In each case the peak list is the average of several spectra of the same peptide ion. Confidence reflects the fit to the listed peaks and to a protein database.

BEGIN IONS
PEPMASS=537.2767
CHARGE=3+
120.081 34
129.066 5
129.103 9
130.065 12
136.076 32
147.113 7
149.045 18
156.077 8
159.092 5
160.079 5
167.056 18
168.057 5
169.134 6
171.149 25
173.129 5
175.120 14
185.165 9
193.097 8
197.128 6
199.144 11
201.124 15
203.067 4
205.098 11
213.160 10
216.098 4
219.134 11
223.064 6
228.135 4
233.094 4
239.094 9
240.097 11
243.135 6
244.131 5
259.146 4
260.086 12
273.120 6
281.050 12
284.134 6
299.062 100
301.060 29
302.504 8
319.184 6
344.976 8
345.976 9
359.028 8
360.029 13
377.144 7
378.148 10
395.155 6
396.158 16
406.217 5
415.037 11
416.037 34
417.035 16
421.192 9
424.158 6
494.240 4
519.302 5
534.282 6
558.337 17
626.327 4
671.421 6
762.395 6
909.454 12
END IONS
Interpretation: VVMTNGVFDILHAGH
ID confidence: confident
Molecular formula: C72H112N20O20S
Calculated mass: 1608.8082 Da
Backbone bonds with an ion: 7 of 14
Protein: Bifunctional protein HldE (hldE, P76658)
Taxon: Escherichia coli
Order not shown by the fragments: M3-V7, D9-I10, A13-G14
Peak assignments: 120.081 (immonium F) | 156.077 (y1) | 171.149 (a2) | 199.144 (b2) | 284.134 (y3) | 421.192 (y4) | 534.282 (y5) | 762.395 (y7) | 909.454 (y8)

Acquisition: Species: Escherichia coli. Note that fragmentation was by HCD.